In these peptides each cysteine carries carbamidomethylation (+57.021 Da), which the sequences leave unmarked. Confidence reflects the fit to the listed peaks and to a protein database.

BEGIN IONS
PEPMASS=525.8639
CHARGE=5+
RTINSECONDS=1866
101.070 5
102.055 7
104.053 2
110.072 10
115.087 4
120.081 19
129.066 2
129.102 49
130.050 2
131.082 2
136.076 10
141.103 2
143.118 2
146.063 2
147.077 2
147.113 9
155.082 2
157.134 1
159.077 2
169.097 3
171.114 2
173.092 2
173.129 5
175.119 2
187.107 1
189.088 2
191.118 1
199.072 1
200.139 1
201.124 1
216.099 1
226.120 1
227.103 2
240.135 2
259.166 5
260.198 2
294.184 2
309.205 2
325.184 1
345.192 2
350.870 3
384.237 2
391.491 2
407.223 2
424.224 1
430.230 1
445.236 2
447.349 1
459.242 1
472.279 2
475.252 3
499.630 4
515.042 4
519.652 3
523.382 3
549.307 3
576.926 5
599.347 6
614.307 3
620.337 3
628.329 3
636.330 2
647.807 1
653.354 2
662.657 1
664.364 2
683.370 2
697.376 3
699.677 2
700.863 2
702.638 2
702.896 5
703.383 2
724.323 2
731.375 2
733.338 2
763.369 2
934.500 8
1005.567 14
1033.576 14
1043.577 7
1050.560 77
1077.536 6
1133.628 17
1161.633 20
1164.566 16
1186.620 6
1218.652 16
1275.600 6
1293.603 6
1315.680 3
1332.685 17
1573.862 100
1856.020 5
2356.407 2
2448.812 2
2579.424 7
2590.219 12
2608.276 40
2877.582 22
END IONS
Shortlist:
1) GRAVQHREVQGNESETFRSYFK	very high
Mods: none
Chemical formula: C113H173N37O36
Error: -0.5 ppm
Explained intensity: 38%
Bond coverage: 12 of 21
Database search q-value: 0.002
From protein: Villin-1 (Vil1, Q62468)
Organism: Mus musculus
Precursor neutral mass: 2624.283 Da
Order not shown by the fragments: G1-V4, Q5-H6, R7-E8, E15-T16, F17-Y20
Marked peaks: y1-H2O+ at 129.102 | b10+ at 1161.633 | immonium F at 120.081 | a10+ at 1133.628 | b12+ at 1332.685 | b11+ at 1218.652 | y9+ at 1164.566 | a9+ at 1005.567 | b9+ at 1033.576 | immonium H at 110.072 | immonium Y at 136.076 | y1+ at 147.113 | b8+ at 934.500 | immonium E at 102.055 | y10-H2O+ at 1275.600 | y10+ at 1293.603 | y8+ at 1077.536 | immonium Q at 101.070 | b12-NH3+ at 1315.680 | b4+ at 384.237 | y2+ at 294.184 | b9+++ at 345.192 | b13++ at 731.375 | y12-NH3++ at 724.323 | y6++ at 424.224 | b8-NH3++ at 459.242 | b6++ at 325.184

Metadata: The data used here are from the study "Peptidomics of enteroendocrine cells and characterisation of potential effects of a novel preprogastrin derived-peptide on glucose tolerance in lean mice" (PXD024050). Biological source: Mus musculus. The peptides were measured without protease digestion. Measured on Q Exactive.